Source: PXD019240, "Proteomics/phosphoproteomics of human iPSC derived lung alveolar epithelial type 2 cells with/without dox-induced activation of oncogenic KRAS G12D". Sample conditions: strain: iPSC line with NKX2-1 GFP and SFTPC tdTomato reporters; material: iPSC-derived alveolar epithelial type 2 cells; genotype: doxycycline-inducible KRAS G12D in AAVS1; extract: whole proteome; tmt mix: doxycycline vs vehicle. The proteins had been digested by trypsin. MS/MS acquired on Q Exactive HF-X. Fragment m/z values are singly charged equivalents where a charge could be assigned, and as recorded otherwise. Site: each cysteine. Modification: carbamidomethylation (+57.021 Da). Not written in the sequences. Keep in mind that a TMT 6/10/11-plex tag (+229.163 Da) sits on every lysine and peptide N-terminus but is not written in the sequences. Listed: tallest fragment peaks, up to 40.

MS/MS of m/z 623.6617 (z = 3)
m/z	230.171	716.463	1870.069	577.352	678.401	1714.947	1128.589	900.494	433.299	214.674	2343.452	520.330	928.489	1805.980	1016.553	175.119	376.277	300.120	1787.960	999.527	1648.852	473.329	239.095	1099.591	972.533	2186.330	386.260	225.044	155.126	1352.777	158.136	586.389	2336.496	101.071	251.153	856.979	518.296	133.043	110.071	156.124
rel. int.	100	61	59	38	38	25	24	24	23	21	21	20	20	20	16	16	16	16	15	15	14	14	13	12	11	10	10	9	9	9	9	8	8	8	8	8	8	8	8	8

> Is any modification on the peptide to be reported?
The answer is yes: oxidation on M4.

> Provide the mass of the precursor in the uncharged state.
The expression (m/z − 1.00728) × 3 evaluates to 1867.963 Da.

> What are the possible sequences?
RDLM[+15.9949]ACAQTGSGK - 0.99

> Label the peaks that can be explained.
101.07 -> Q immonium, 133.04 -> C(cam) immonium, 230.17 -> cleaved tag, 251.15 -> b2++, 376.28 -> y1, 433.30 -> y2, 520.33 -> y3, 577.35 -> y4, 586.39 -> a3, 678.40 -> y5, 928.49 -> b6-CH4SO, 999.53 -> b7-CH4SO

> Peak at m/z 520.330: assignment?
m/z 520.330 represents y3, namely the last 3 residues (SGK), charge 1+.